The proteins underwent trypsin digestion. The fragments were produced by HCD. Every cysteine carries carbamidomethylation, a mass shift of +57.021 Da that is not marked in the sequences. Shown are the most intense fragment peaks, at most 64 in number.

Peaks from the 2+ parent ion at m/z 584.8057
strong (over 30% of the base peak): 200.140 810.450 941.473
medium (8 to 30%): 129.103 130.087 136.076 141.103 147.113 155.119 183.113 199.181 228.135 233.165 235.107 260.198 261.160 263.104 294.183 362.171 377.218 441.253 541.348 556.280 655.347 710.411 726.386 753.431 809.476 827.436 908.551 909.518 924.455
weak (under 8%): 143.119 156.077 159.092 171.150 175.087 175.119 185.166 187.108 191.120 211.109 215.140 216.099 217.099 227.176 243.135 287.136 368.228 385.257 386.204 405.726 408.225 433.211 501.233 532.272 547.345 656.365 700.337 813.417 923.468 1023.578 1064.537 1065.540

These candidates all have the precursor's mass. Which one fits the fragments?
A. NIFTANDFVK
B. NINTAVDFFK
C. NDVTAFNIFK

B, peptide NINTAVDFFK. Matched b and y ions stand at 3 for A, 9 for B and 3 for C.

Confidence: almost certain
Ion assignments: 129.103 [y1-H2O], 130.087 [y1-NH3], 147.113 [y1], 200.140 [a2], 211.109 [b2-NH3], 228.135 [b2], 287.136 [internal NTA], 294.183 [y2], 362.171 [internal VDF], 386.204 [internal NTAV], 433.211 [internal AVDF], 441.253 [y3], 556.280 [y4], 655.347 [y5], 726.386 [y6], 827.436 [y7], 923.468 [y8-H2O], 924.455 [y8-NH3], 941.473 [y8]